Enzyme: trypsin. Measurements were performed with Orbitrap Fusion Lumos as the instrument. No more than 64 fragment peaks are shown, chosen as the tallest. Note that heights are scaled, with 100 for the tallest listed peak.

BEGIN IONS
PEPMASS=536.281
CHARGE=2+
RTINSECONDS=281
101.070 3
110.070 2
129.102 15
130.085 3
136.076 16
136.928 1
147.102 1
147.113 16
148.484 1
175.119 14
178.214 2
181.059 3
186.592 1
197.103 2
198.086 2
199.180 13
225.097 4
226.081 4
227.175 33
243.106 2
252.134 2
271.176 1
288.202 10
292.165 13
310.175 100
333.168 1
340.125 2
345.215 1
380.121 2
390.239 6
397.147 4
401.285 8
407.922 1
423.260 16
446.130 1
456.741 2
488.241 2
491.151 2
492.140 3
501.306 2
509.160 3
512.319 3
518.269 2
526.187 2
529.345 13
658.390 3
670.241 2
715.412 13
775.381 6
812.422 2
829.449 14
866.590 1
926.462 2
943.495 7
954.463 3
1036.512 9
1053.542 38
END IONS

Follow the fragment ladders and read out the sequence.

Precursor record: m/z 536.281 | charge 2+ | neutral mass 1070.547 Da.

y ions: C-terminus first, starting mass water plus a proton (19.018):
y1 175.119: +156.101 = R
y2 288.202: +113.083 = L/I
y3 401.285: +113.083 = L/I
y4 529.345: +128.060 = Q
y5 658.390: +129.045 = E
y6 715.412: +57.022 = G
y7 829.449: +114.037 = N
y8 943.495: +114.046 = N
From the last y ion to the whole peptide (MH+): 128.06 = Q

With a calculated mass of 1070.547 Da, QNNGEQIIR is the matched peptide. Note that the steps do not separate L from I.

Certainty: 0.99
Explained peaks:
101.070,a1
175.119,y1
225.097,b2-18
226.081,b2-17
243.106,b2
271.176,y2-17
288.202,y2
340.125,b3-17
397.147,b4-17
401.285,y3
512.319,y4-17
526.187,b5-17
529.345,y4
658.390,y5
715.412,y6
812.422,y7-17
829.449,y7
926.462,y8-17
943.495,y8